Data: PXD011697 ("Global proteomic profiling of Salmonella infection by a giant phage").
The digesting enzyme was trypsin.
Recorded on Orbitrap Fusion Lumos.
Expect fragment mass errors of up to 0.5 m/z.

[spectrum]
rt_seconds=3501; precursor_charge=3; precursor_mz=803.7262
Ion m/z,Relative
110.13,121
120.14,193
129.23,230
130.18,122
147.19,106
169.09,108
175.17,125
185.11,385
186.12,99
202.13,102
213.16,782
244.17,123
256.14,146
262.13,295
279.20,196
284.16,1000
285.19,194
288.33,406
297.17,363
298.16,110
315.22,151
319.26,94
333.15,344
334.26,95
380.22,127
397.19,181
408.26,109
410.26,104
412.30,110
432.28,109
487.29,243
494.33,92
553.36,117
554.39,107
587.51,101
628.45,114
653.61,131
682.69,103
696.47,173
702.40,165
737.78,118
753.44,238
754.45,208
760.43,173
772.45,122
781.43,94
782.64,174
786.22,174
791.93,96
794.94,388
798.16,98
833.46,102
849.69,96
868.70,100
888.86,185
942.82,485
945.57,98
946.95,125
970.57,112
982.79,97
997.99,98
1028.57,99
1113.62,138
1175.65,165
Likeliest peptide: [Delta:H(2)C(2)]-DAAIEPAQIGYVNAHGTSTPAGDK
ID confidence: doubtful
Neutral mass: 2408.157 Da
Ion assignments: 110.13 immonium H, 147.19 y1, 185.11 a2, 213.16 b2, 244.17 y2-H2O or y5 2+, 256.14 a3, 262.13 y2, 284.16 b3, 319.26 y3, 397.19 b4, 487.29 y5, 737.78 y15 2+, 833.46 y9, 942.82 y19 2+, 970.57 y10